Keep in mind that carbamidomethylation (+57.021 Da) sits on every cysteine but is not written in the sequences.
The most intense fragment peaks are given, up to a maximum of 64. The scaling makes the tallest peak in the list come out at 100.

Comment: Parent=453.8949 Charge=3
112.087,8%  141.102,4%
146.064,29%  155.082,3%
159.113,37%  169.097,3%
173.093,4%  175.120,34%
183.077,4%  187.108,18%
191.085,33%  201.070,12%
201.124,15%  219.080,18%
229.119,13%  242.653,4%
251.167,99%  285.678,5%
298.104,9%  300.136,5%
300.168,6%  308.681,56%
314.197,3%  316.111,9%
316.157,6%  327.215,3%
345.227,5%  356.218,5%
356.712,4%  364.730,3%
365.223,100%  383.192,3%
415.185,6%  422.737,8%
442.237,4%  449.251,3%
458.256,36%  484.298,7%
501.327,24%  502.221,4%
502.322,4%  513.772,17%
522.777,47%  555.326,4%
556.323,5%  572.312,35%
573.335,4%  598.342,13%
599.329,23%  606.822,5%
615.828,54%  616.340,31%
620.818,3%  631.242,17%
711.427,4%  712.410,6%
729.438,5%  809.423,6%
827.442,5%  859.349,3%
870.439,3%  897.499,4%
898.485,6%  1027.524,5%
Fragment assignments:
R-NH3 immonium 112.087
y1+ 175.120
y7++ 422.737
y8-H2O++ 449.251
y8++ 458.256
y9-H2O++ 513.772
y9++ 522.777
y10-H2O++ 606.822
y7-NH3+ 827.442
y8-H2O+ 897.499
y8-NH3+ 898.485
y9-NH3+ 1027.524
Sequence: EWEAKVQQGER (good)
PTMs: none; Elemental formula: C58H90N18O20; Precursor mass error: +3.7 ppm; Intensity explained: 19%; Bond coverage: 4 of 10; Source protein: Sorting nexin-2 (SNX2, O60749); Location: 452-462; Protein's organism: Homo sapiens

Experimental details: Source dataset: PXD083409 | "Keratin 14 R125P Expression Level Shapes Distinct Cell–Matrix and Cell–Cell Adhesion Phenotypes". The origin of the sample is Homo sapiens. Sample details: material: integrin adhesion complexes from keratinocytes; time: 72 h culture; extract: DTBP-crosslinked integrin adhesion complex isolation, in-gel trypsin digestion. Proteins were digested with trypsin. These spectra were measured on Q Exactive HF.